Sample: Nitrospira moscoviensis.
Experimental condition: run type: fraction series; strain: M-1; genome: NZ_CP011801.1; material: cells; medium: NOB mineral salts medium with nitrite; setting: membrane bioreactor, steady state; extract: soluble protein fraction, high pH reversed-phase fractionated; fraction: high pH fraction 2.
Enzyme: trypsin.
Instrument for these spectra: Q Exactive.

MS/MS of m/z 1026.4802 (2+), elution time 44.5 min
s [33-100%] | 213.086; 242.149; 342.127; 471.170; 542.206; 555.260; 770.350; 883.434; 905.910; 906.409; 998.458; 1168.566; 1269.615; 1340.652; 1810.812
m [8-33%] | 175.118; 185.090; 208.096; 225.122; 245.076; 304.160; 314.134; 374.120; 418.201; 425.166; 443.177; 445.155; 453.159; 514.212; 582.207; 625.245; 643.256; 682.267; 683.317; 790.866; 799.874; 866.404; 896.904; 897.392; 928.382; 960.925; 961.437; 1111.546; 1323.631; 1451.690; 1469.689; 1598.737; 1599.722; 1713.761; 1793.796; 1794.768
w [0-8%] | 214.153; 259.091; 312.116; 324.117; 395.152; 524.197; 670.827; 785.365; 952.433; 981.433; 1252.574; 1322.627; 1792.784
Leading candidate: IQPDEEATGLDLSQHNER [confident, 99%]
Precursor mass error: -4.7 ppm
Share of listed intensity explained: 86%
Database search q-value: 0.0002
Observed mass: 2050.946 Da
Peak labels:
  175.118 y1
  185.090 internal PD-CO
  213.086 internal PD
  214.153 a2
  225.122 b2-NH3
  242.149 b2
  245.076 internal DE
  259.091 internal EE
  304.160 y2
  324.117 internal PDE-H2O
  342.127 internal PDE
  374.120 internal DEE
  418.201 y3
  445.155 internal DEEA
  471.170 internal PDEE
  542.206 internal PDEEA
  555.260 y4
  643.256 internal PDEEAT
  670.827 y12++
  683.317 y5
  770.350 y6
  790.866 y14-H2O++
  799.874 y14++
  883.434 y7
  896.904 y16-H2O++
  897.392 y16-NH3++
  905.910 y16++
  906.409 y16++ iso1
  960.925 y17-H2O++
  981.433 y8-NH3
  998.458 y8
  1111.546 y9
  1168.566 y10
  1269.615 y11
  1322.627 y12-H2O
  1323.631 y12-NH3
  1340.652 y12
  1451.690 y13-H2O
  1469.689 y13
  1598.737 y14
  1713.761 y15
  1793.796 y16-NH3
  1810.812 y16